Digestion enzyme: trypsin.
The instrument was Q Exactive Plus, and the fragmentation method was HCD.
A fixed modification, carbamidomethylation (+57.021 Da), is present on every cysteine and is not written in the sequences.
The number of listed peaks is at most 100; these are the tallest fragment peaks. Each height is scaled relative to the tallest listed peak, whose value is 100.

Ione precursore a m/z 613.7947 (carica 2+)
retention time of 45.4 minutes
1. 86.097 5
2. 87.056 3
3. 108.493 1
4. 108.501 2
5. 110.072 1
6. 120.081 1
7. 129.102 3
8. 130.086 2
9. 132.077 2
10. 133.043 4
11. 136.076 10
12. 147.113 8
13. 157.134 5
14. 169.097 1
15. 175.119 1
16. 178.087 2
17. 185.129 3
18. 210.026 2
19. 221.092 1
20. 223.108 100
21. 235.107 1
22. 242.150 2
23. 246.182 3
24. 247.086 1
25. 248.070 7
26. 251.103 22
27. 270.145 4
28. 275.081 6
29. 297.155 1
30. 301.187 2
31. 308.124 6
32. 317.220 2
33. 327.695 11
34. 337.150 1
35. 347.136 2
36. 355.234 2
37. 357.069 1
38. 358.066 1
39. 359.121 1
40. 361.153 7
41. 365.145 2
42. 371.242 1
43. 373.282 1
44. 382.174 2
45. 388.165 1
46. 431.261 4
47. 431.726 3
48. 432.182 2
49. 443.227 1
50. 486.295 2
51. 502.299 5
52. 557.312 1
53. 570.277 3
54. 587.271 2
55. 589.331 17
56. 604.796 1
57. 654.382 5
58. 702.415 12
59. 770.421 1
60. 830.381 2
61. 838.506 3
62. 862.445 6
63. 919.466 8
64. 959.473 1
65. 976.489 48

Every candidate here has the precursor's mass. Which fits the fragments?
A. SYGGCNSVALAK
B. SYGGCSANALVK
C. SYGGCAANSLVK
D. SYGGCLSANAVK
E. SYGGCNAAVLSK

Answer: D (SYGGCLSANAVK).

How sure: 99%
Ion assignments:
147.113: y_1
246.182: y_2
317.220: y_3
431.261: y_4
502.299: y_5
589.331: y_6
702.415: y_7
862.445: y_8
431.726: y_8(2+)
919.466: y_9
976.489: y_10
570.277: y_11(2+)
251.103: b_2
308.124: b_3
365.145: b_4
129.102: y_1-H2O
130.086: y_1-NH3
347.136: b_4-H2O
223.108: a_2
337.150: a_4
604.796: prec-H2O(2+)
221.092: int. YG
275.081: int. GGC
361.153: int. CLS
388.165: int. GGCL
86.097: L/I immonium
87.056: N immonium
133.043: C(cam) immonium
136.076: Y immonium